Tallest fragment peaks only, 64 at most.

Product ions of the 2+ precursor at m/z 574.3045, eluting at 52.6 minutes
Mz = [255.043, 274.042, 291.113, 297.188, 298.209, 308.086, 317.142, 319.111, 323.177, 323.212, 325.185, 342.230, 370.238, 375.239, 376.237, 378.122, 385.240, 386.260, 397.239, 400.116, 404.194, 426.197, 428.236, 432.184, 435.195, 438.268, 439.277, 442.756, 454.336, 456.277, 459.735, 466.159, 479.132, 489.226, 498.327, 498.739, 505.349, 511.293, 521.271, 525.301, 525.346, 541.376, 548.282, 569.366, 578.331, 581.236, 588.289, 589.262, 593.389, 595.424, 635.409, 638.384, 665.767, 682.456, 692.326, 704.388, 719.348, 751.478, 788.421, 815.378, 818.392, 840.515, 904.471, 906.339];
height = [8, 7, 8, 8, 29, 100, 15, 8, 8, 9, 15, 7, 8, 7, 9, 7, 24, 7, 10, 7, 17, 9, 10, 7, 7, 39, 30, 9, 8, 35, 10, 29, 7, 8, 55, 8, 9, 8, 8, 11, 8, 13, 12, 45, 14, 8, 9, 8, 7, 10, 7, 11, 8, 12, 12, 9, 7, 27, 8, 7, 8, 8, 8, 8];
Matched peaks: {"y(2) +C[Carbamidomethyl]E": 308.09, "y(4) +SA": 466.16, "y(6) +LI": 692.33, "b(3) +ALL": 298.21, "b(4) +S": 385.24, "b(5) +A": 456.28, "b(6) +L": 569.37, "b(7) +I": 682.46, "b(9) +SA": 840.52, "b(5)-H2O": 438.27, "b(8)-H2O": 751.48}
Leading candidate: ALLSALISAC[Carbamidomethyl]E
Posterior probability: 0.99
Formula: C49H86N12O17S; Calculated mass: 1146.5955 Da; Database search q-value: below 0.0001; Neutral mass: 1146.594 Da; Cleavage: one end was not made by the enzyme; Order not fixed by the main ion series: A1-L3, S8-A9, C10-E11

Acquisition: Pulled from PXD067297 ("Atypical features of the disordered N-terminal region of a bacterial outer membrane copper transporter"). The specimen is from Caulobacter vibrioides NA1000. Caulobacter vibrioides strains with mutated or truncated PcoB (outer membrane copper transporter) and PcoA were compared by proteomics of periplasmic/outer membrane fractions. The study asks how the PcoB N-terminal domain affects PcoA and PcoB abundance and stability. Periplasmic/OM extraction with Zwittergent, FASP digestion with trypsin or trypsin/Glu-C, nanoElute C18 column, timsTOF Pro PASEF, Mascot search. Sample details: strain: NA1000; medium: PYE. The proteins had been digested by trypsin. Instrument: timsTOF Pro.